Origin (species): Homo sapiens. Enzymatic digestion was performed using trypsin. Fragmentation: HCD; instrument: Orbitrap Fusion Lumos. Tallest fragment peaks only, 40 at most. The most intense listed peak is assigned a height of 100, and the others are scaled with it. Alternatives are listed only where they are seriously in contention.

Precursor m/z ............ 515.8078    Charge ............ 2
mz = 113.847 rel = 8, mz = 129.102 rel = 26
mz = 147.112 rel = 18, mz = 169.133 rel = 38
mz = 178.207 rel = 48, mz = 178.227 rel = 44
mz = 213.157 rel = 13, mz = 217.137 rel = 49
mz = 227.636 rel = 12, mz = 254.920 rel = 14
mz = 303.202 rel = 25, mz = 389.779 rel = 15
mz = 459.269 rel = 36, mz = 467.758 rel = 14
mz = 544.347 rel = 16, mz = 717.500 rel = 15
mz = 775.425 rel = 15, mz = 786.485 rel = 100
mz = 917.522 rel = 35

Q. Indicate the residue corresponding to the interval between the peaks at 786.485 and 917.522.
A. The gap comes to 131.037. The residue that fits is methionine (M), residue mass 131.040.

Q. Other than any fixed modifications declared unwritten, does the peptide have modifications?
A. Yes: a diglycine remnant of ubiquitin on K3.

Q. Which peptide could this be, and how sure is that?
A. LMK[GG]QIGVK [99%]

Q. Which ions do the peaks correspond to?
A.
129.10: y1-H2O
147.11: y1
217.14: a2
303.20: y3
459.27: y7²⁺
544.35: y5
786.49: y6
917.52: y7